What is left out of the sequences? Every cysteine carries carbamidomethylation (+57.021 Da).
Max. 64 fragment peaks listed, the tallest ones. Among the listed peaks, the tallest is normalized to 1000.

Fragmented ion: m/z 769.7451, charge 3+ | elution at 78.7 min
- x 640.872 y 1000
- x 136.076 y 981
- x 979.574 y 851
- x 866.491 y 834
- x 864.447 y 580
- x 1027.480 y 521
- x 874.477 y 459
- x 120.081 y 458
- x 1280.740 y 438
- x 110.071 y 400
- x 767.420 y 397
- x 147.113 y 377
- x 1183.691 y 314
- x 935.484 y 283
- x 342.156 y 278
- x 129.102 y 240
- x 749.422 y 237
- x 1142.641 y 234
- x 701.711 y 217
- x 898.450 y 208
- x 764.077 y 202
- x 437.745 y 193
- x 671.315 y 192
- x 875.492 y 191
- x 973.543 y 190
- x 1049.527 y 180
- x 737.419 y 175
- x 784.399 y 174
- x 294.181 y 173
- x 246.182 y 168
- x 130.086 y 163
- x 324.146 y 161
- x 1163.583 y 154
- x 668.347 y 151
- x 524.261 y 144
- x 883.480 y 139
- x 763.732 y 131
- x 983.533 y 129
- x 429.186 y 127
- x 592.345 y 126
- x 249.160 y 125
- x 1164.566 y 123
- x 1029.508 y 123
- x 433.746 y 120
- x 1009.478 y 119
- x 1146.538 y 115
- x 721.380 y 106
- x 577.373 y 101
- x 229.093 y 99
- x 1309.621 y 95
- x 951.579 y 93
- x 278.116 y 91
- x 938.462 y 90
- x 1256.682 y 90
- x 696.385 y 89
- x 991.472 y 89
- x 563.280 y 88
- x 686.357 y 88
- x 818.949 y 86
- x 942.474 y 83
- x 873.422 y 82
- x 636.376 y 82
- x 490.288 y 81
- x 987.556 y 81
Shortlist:
1. GFHSIELNEPPLVHTAASLFK: 99%
Mods: none
Formula: C107H163N27O30
Theoretical neutral mass: 2306.2059 Da
Precursor error: +3.3 ppm
Bonds covered: 15 of 20
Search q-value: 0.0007
From protein: Proteasome subunit beta type-6 (Psmb6, Q60692)
Location: 97-117
Organism: Mus musculus
Neutral mass: 2306.213 Da
Labelled peaks:
* 110.071 = imm. H
* 120.081 = imm. F
* 129.102 = y1-H2O
* 130.086 = y1-NH3
* 147.113 = y1
* 294.181 = y2
* 324.146 = b3-H2O
* 342.156 = b3
* 429.186 = b4
* 437.745 = y8++
* 524.261 = b5-H2O
* 592.345 = y11++
* 636.376 = y6
* 640.872 = y12++
* 671.315 = b6
* 696.385 = y13-H2O++
* 701.711 = y19+++
* 737.419 = y7
* 763.732 = parent-H2O+++
* 764.077 = parent-NH3+++
* 784.399 = b7
* 818.949 = y15++
* 874.477 = y8
* 883.480 = y16++
* 898.450 = b8
* 942.474 = b18-NH3++
* 973.543 = y9
* 983.533 = y18++
* 1009.478 = b9-H2O
* 1027.480 = b9
* 1183.691 = y11
* 1280.740 = y12

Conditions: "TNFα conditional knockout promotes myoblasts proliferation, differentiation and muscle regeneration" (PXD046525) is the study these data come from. Sample: Mus musculus. Conditions of this sample: material: primary myoblasts; genotype: floxed control (Tnf flox); time: 2 days differentiation; extract: nuclear protein fraction. The enzyme used for digestion was trypsin. The spectra come from Orbitrap Exploris 480, and fragmentation was by HCD.